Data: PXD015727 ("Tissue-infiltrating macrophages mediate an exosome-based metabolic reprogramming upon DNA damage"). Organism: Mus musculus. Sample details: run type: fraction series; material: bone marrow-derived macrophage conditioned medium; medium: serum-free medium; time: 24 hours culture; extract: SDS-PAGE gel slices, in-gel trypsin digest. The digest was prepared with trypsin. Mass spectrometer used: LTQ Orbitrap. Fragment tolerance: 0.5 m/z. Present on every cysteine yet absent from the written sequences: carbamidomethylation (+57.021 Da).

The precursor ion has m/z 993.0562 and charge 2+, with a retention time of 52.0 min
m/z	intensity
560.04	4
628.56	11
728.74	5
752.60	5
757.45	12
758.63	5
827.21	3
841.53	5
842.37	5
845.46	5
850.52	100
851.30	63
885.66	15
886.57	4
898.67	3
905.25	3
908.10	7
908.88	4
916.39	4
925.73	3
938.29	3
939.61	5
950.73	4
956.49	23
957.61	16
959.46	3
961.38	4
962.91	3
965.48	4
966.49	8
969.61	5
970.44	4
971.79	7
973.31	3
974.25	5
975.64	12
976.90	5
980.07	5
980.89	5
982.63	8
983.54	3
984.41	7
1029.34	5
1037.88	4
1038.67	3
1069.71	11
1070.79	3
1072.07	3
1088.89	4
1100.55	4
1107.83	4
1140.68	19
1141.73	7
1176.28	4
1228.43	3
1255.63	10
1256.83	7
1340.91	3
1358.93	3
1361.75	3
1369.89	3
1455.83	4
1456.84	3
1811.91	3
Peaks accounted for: [(757.45, "y7"), (885.66, "y8"), (956.49, "y9"), (1069.71, "y10"), (1140.68, "y11"), (1255.63, "y12"), (1455.83, "y14"), (850.52, "y16++"), (908.10, "y17++"), (845.46, "b8"), (916.39, "b9"), (1029.34, "b10"), (1100.55, "b11"), (939.61, "y9-NH3"), (628.56, "y6 or y12++"), (758.63, "y7 isotope"), (886.57, "y8 isotope"), (957.61, "y9 isotope"), (1070.79, "y10 isotope"), (1141.73, "y11 isotope"), (1256.83, "y12 isotope"), (1456.84, "y14 isotope")]
Peptide: GIDPFSLDALAKEGIVALR
Est. probability: 0.99
Modifications: none
Chemical formula: C90H149N23O27
Monoisotopic mass: 1984.0993 Da
Precursor error: -0.7 ppm
Cleavages seen: 9 of 18
Protein: T-complex protein 1 subunit zeta (Cct6a, P80317)
Precursor neutral mass: 1984.098 Da
Stretches of unproven order: G1-I2, P4-F5, S6-L7, E13-R19